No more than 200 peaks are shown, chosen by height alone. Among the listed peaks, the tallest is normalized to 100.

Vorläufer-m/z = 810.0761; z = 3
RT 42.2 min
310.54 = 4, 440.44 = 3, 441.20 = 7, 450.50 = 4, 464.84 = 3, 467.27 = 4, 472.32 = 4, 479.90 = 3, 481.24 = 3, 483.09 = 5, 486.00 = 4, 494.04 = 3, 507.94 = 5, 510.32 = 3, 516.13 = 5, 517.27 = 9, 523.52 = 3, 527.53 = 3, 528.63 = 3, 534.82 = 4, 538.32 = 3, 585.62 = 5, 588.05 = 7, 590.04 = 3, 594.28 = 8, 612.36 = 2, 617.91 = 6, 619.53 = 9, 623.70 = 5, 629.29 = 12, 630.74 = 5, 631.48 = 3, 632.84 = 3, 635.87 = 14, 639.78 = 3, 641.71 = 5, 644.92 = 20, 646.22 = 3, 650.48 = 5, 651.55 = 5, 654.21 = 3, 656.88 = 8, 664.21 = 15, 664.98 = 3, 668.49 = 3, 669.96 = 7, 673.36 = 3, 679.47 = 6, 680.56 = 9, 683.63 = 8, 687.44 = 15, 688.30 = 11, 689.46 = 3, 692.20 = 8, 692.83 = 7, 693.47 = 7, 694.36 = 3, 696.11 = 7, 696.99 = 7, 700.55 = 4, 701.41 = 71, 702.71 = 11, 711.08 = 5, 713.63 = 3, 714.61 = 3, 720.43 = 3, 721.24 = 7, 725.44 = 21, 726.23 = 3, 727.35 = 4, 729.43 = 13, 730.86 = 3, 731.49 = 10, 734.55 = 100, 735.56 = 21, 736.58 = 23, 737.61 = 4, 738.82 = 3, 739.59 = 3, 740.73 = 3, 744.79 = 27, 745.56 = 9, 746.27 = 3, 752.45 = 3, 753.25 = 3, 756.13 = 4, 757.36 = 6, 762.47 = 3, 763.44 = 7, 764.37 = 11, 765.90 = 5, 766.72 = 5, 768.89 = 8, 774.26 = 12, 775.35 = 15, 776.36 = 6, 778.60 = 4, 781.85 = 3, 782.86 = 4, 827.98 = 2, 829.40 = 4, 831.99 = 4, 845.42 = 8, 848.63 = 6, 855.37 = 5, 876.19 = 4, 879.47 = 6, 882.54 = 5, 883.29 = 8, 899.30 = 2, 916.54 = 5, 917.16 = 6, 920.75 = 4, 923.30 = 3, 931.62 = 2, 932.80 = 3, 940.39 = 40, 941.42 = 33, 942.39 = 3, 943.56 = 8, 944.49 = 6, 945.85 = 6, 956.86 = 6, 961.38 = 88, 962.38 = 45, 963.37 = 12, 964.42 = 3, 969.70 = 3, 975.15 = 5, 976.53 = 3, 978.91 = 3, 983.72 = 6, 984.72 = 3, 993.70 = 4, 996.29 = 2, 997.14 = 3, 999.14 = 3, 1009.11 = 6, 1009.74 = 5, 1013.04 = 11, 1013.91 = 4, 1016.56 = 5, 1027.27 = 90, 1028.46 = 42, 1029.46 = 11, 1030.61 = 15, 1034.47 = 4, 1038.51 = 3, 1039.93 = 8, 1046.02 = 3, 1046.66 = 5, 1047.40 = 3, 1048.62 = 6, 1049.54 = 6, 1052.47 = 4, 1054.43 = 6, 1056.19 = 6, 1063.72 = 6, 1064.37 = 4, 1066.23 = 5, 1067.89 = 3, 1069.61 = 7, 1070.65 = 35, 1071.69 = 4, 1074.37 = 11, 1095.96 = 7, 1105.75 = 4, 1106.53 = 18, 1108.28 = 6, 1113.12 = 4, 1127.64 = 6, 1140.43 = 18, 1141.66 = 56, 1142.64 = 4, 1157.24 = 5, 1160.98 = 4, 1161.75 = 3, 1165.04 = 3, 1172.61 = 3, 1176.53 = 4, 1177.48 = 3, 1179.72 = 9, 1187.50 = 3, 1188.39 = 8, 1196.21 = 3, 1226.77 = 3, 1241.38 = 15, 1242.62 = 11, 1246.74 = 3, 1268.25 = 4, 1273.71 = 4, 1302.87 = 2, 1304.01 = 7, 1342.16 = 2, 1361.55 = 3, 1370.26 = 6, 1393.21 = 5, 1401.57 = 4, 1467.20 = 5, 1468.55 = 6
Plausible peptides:
  [Carbamidomethyl]-FKKEEEIPETISFEM[Oxidation]LDAAK (0.55)
  FK[Carbamidomethyl]KEEEIPETISFEM[Oxidation]LDAAK (0.10)
  something unlisted (0.35)
Fragment assignments for the leading candidate:
517.27 y5
594.28 b9^2
635.87 b10-H2O^2
644.92 b10^2
664.21 y6
701.41 b11^2
725.44 y13-H2O^2
734.55 y13^2
744.79 b12^2
775.35 y7-H2O
776.36 y7-H2O+i
940.39 y8
961.38 b7
962.38 b7+i
1013.04 b16^2
1027.27 y9
1028.46 y9+i
1070.65 b17^2
1106.53 b18^2
1140.43 y10
1141.66 b19^2
1187.50 b9
1241.38 y11
1401.57 b11

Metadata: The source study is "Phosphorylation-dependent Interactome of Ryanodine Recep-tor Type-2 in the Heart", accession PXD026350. Species sampled: Mus musculus. The study maps proteins that bind the cardiac ryanodine receptor RyR2 in mouse ventricles and asks how phosphorylation at serine 2814 changes these interactions. Wild-type ventricular lysates were pulled down with anti-RyR2 antibody, IgG isotype control or beads only. Parallel anti-RyR2 pull-downs were done from wild-type, S2814A (non-phosphorylatable) and S2814D (phosphomimetic) knock-in mice. Recorded for this sample: material: heart ventricle lysate. Enzyme used for proteolysis: trypsin. Acquisition: CID on LTQ Orbitrap Discovery. Low-resolution MS/MS; allow 0.5 m/z on fragment masses.